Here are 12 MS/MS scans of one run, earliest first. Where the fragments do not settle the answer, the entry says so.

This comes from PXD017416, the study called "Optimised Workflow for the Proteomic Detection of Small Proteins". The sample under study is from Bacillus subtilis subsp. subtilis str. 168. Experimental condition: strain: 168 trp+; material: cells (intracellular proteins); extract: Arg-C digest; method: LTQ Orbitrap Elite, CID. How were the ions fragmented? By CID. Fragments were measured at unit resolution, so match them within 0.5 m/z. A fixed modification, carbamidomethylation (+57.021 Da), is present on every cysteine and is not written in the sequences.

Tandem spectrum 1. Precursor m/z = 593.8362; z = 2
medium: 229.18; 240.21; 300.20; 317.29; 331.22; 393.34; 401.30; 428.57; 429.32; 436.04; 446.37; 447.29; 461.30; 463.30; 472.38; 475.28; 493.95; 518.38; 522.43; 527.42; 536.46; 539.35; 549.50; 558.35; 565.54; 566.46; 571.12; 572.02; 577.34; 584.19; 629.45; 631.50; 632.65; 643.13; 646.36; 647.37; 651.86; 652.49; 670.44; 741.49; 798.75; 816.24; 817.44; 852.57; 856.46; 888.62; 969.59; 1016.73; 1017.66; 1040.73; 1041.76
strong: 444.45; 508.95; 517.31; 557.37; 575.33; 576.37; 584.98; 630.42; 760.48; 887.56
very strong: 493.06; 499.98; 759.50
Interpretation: GIEKEIGELAK
Match probability: 99%
Modifications: none | Organism: Bacillus subtilis | Order not fixed by the main ion series: G7-E8
Peaks accounted for: b3 300.20; y3 331.22; y8(2+) 444.45; y9(2+) 508.95; y5 517.31; y5 13C 518.38; b5-H2O 539.35; b5 557.37; b5 13C 558.35; y10(2+) 565.54; precursor-H2O(2+) 584.98; y6 630.42; y6 13C 631.50; b6-H2O 652.49; b6 670.44; y7-H2O 741.49; y7 759.50; y7 13C 760.48; b8 856.46; y8 887.56; y8 13C 888.62; b9 969.59; y9 1016.73; y9 13C 1017.66; b10 1040.73; b10 13C 1041.76

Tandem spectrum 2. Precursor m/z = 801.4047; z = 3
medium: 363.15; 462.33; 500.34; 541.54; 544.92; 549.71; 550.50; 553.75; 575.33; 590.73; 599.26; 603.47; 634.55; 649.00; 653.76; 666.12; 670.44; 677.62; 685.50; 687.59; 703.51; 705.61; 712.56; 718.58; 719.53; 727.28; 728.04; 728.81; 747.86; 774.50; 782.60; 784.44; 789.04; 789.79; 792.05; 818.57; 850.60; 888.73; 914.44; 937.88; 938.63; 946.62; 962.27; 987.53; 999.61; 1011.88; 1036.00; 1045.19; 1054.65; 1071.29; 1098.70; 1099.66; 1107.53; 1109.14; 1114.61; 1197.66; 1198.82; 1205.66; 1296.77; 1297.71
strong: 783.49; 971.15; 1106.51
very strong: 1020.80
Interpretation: NAGADVVDKEVVVCQDQLVTSR
Match probability: 99%
Modifications: only the fixed ones | Organism: Bacillus subtilis | Order not fixed by the main ion series: N1-A2, G3-A4, D8-E10
Peaks accounted for: y3 363.15; y4 462.33; b11(2+) 549.71; y5 575.33; y10(2+) 603.47; b13(2+) 649.00; y6-H2O 685.50; y6 703.51; y7 818.57; b16(2+) 850.60; y15(2+) 888.73; b17(2+) 914.44; y16(2+) 937.88; y8 946.62; b18(2+) 971.15; y17(2+) 987.53; b10 999.61; b19(2+) 1020.80; y18(2+) 1045.19; b20(2+) 1071.29; b11 1098.70; b11 13C 1099.66; y9 1106.51; y9 13C 1107.53; y20(2+) 1109.14; b21(2+) 1114.61; b12 1197.66; b12 13C 1198.82; y10 1205.66; b13 1296.77; b13 13C 1297.71

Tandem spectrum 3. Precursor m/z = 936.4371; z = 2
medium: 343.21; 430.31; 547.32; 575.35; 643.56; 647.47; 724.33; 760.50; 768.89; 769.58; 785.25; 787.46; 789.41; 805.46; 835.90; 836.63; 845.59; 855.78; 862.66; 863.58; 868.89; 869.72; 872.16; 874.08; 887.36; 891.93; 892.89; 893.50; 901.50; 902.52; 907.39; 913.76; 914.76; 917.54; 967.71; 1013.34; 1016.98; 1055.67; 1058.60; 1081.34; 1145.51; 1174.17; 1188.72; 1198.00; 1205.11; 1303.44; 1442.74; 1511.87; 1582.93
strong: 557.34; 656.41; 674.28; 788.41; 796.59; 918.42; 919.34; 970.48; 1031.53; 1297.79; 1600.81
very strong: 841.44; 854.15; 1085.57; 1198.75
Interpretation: SLCDVVLDQ[+0.9840]PENASAPR
Match probability: 99%
Modifications: deamidation on Q9 | Organism: Bacillus subtilis | Order not fixed by the main ion series: S1-L2, D4-V5, P10-A13, S14-A15, P16-R17
Peaks accounted for: b3-H2O or y3 343.21; y4 430.31; a5 547.32; b5-H2O 557.34; b5 575.35; b6-H2O 656.41; b6 674.28; b7 787.46; y15(2+) 836.63; y8 841.44; b8 902.52; y9 970.48; b9 1031.53; y10 1085.57; y11 1198.75; y12 1297.79; b13 1442.74; y14 1511.87; b15 1600.81

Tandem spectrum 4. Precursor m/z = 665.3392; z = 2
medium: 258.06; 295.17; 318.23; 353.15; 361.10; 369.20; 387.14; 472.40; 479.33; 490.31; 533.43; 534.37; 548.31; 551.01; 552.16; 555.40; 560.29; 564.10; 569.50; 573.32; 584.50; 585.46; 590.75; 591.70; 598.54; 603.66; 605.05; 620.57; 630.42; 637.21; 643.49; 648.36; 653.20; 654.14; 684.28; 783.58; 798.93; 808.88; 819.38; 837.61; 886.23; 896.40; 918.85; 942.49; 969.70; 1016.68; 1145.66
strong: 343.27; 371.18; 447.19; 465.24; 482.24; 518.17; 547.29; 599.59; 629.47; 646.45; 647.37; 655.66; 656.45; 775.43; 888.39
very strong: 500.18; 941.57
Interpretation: AIEQLEVWGER
Match probability: 99%
Modifications: none | Organism: Bacillus subtilis | Order not fixed by the main ion series: A1-I2, G9-R11
Peaks accounted for: y3-H2O 343.27; y3 361.10; y4 547.29; y4 13C 548.31; b5 555.40; y9(2+) 573.32; y5 646.45; b6 684.28; y6 775.43; b7 783.58; y7 888.39; b8 969.70; y8 1016.68; y9 1145.66

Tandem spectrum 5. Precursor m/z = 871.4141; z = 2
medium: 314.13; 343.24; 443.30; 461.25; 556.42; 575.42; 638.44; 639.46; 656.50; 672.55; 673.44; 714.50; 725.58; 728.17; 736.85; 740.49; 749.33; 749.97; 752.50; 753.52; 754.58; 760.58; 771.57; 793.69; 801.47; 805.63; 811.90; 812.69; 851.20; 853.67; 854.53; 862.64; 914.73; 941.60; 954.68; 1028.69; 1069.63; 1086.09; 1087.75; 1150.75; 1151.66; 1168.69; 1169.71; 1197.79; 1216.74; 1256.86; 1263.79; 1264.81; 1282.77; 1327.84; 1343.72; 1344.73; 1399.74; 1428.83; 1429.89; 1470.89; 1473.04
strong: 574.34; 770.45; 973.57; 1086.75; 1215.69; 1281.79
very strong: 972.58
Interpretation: GVIEQENPDSVIFGHT
Match probability: 99%
Modifications: none | Organism: Bacillus subtilis | Order not fixed by the main ion series: G1-V2, P8-D9, G14-T16
Peaks accounted for: y3 314.13; y4-H2O 443.30; y4 461.25; y5-H2O 556.42; y5 574.34; y5 13C 575.42; b6-H2O 638.44; b6 656.50; y12(2+) 672.55; y6 673.44; y13(2+) 736.85; b7-H2O 752.50; b7-NH3 753.52; b7-NH3 13C 754.58; y7 760.58; b7 770.45; b7 13C 771.57; y14(2+) 793.69; precursor-H2O(2+) 862.64; y9 972.58; y9 13C 973.57; y10 1086.75; y10 13C 1087.75; b11-H2O 1150.75; b11-NH3 1151.66; b11 1168.69; b11 13C 1169.71; y11-H2O 1197.79; y11 1215.69; y11 13C 1216.74; b12-H2O 1263.79; b12-NH3 1264.81; b12 1281.79; b12 13C 1282.77; y12 1343.72; y12 13C 1344.73; b13 1428.83; b13 13C 1429.89

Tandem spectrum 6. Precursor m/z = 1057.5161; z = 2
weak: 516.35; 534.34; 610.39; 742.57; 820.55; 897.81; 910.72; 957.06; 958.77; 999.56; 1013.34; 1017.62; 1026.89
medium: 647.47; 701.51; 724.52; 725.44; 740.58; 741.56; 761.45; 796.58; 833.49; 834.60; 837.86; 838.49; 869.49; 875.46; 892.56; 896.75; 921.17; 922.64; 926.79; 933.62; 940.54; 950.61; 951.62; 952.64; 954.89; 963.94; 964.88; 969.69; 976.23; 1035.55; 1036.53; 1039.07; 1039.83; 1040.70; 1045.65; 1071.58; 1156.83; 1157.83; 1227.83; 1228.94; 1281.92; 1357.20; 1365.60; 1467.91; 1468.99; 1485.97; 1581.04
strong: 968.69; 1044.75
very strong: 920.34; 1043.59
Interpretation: TSSPQQEEALPISVLQ[+0.9840]EKE
Match probability: 85%
Modifications: deamidation on Q16 | Organism: Bacillus subtilis | Order not fixed by the main ion series: T1-S2, P4-Q6, P11-I12, S13-V14, Q16-E19
Peaks accounted for: y4-H2O 516.35; y4 534.34; y5 647.47; b7-H2O 740.58; b7-NH3 741.56; b7-NH3 13C 742.57; y7 833.49; y7 13C 834.60; b8-H2O 869.49; y16(2+) 920.34; b9-H2O 940.54; y17(2+) 963.94; y9 1043.59; y9 13C 1044.75; b10 1071.58; y10 1156.83; y10 13C 1157.83; y11 1227.83; y11 13C 1228.94; y13 1485.97; b15 1581.04

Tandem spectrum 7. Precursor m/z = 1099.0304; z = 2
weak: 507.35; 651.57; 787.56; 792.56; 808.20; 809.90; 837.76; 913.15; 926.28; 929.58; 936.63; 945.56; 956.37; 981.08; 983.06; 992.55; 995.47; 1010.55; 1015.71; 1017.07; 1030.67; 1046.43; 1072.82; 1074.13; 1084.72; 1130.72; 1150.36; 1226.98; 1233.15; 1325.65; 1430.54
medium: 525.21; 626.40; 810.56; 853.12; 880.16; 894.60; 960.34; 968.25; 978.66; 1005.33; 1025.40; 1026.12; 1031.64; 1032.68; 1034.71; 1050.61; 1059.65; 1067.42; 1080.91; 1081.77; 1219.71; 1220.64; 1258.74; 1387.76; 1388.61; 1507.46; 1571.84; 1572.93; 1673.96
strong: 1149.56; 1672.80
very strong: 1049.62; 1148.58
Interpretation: IQPSVTPSPAAPPSTDQLMME
Match probability: 90%
Modifications: none | Organism: Bacillus subtilis | Order not fixed by the main ion series: I1-V5, P7-S8, P9-A10, P12-E21
Peaks accounted for: b5-H2O 507.35; b5 525.21; b6 626.40; b8-H2O 792.56; b8 810.56; b10 978.66; b11-H2O 1031.64; b11 1049.62; b11 13C 1050.61; y10 1148.58; y10 13C 1149.56; y11 1219.71; y11 13C 1220.64; y13 1387.76; y13 13C 1388.61; y15 1571.84; y15 13C 1572.93; y16 1672.80; y16 13C 1673.96

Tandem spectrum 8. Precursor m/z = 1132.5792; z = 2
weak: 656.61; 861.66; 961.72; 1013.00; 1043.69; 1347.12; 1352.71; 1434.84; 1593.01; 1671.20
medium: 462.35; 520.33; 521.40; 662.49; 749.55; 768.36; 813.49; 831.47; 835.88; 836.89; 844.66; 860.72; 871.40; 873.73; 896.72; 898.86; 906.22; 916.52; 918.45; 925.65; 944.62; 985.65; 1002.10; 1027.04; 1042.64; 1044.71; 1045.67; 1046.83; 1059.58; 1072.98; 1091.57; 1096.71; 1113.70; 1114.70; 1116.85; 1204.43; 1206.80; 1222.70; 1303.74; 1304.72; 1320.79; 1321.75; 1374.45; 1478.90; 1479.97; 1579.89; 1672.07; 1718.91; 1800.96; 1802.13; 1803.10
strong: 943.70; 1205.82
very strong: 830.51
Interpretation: LVSEDELSADYVIPAPFDKR
Match probability: 99%
Modifications: none | Organism: Bacillus subtilis | Order not fixed by the main ion series: L1-L7, S8-A9, P14-A15, P16-K19
Peaks accounted for: y5 662.49; b7-H2O 768.36; y7-NH3 813.49; y7 830.51; y7 13C 831.47; a9 916.52; y8-H2O 925.65; y8 943.70; b9 944.62; y9 1042.64; y9 13C 1043.69; b19(2+) 1045.67; b10 1059.58; y10 1205.82; y10 13C 1206.80; b11 1222.70; b12-NH3 1304.72; y11 1320.79; b12 1321.75; b13 1434.84; y13 1478.90; y13 13C 1479.97

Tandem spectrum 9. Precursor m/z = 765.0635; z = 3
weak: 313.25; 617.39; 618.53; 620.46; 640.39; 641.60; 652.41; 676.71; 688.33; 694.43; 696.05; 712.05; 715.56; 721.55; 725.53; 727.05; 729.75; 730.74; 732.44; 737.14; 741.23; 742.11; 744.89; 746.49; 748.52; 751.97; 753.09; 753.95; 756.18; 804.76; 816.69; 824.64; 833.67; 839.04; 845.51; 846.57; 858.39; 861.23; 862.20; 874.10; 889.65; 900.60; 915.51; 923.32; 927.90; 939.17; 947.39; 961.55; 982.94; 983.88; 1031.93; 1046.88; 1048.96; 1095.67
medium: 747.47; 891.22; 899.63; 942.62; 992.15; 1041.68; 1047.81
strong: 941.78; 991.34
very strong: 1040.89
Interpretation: NVVVTDIAEIGDSFVEHPVPR
Match probability: 60%
Peaks accounted for: b3 313.25; y11(2+) 620.46; y16(2+) 891.22; y17(2+) or b9 941.78; y18(2+) 991.34; y19(2+) 1040.89

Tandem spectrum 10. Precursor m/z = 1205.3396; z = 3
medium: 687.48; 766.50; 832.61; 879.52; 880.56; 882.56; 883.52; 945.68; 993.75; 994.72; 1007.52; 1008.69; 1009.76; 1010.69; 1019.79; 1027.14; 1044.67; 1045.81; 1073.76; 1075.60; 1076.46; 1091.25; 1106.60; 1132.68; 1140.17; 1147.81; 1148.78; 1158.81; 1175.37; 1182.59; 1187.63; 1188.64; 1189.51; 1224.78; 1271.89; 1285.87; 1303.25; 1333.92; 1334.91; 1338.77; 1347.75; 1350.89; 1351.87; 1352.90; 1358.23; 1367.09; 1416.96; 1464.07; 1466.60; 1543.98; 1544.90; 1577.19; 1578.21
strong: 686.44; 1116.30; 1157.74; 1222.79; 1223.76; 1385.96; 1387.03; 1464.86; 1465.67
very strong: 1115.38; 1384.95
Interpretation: IAGFKSEVLVLGGIPGQ[+0.9840]GDVVLLQPDQPVPNGTKIG
Match probability: 60%
Runners-up: IAGFKSEVLVLGGIPGQGDVVLLQPDQPVPNGTKIG selected as M+1 15%
Peaks accounted for (top candidate): y7 686.44; y7 13C 687.48; b8 832.61; y9 882.56; b9 or y18(2+) 945.68; y10 1010.69; b21(2+) 1019.79; b10 1044.67; b10 13C 1045.81; b22(2+) 1076.46; y22(2+) 1115.38; b23(2+) 1132.68; b11 1157.74; b11 13C 1158.81; y12 1222.79; y12 13C 1223.76; b13 1271.89; y26(2+) 1285.87; y13 1350.89; y13 13C 1351.87; b27(2+) 1367.09; b14 1384.95; b14 13C 1385.96; y14 or b15-H2O 1464.07; b29(2+) or b15-NH3 1464.86

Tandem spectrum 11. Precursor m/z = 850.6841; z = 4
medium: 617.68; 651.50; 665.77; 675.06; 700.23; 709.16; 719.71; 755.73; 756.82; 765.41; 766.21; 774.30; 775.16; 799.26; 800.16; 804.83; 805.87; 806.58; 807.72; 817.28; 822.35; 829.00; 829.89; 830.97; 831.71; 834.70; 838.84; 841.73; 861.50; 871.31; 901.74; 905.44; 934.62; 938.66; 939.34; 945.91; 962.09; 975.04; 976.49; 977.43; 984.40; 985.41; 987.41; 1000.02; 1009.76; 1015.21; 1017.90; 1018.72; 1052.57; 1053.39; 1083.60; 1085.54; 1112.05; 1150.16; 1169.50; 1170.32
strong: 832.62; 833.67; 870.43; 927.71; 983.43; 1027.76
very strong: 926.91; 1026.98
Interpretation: GLEM[+15.9949]ASKNSQDGISLIQ[+0.9840]TAEGALTETHAILQR
Match probability: 60%
Runners-up: GLEM[+15.9949]ASKNSQDGISLIQTAEGALTETHAILQ[+0.9840]R 20%
Organism: Bacillus subtilis
Peaks accounted for (top candidate): b16(2+) 830.97; y16(2+) 870.43; y17(2+) 926.91; b18(2+) 945.91; y18(2+) 983.43; y19(2+) 1026.98; y20(2+) 1083.60

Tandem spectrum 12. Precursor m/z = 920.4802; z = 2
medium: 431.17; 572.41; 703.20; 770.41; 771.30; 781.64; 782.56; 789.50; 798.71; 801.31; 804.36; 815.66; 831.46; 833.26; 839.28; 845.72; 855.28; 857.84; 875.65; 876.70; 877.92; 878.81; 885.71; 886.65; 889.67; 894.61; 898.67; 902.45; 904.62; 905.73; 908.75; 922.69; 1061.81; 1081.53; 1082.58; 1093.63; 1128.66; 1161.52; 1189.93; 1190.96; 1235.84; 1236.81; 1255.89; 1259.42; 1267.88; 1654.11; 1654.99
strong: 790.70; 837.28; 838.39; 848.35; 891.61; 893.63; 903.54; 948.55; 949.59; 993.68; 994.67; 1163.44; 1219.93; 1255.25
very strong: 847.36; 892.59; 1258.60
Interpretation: KFNIEFITPVDGAFLE
Match probability: 45%
Peaks accounted for: b14(2+) 790.70; y8 847.36; y8 13C 848.35; b7-NH3 875.65; b7 892.59; b7 13C 893.63; y9 948.55; y9 13C 949.59; b8 993.68; b8 13C 994.67; y10 1061.81; b10 1189.93; b10 13C 1190.96